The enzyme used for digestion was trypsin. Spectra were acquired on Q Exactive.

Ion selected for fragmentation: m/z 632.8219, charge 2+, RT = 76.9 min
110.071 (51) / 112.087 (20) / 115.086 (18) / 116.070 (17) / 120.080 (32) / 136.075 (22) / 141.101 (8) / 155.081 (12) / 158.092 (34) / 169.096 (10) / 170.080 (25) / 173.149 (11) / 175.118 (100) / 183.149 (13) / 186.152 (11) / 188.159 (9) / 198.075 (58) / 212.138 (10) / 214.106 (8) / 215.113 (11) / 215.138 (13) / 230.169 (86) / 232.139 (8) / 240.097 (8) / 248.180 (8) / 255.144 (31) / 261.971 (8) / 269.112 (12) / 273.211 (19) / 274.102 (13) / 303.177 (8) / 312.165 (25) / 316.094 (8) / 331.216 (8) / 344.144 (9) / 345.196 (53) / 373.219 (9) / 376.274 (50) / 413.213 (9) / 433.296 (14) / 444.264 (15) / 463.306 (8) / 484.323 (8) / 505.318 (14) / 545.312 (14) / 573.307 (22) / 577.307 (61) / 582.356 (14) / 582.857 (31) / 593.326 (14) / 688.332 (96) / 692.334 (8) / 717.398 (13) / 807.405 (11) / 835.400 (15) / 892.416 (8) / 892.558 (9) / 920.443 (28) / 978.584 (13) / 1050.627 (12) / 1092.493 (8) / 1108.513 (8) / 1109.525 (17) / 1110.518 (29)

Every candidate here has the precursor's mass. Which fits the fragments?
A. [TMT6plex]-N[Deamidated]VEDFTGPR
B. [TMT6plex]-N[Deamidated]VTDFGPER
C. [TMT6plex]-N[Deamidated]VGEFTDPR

Choice A, [TMT6plex]-N[Deamidated]VEDFTGPR.

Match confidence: 99%
Fragment ions: 175.118 [y1] | 577.307 [y5] | 692.334 [y6] | 920.443 [y8] | 345.196 [b1] | 444.264 [b2] | 573.307 [b3] | 688.332 [b4] | 835.400 [b5] | 158.092 [y1-NH3] | 255.144 [y2-NH3] | 312.165 [y3-NH3] | 413.213 [y4-NH3] | 545.312 [a3] | 807.405 [a5] | 155.081 [internal GP] | 344.144 [internal VED] | 112.087 [imm(R-NH3)] | 120.080 [imm(F)] | 230.169 [intact tag]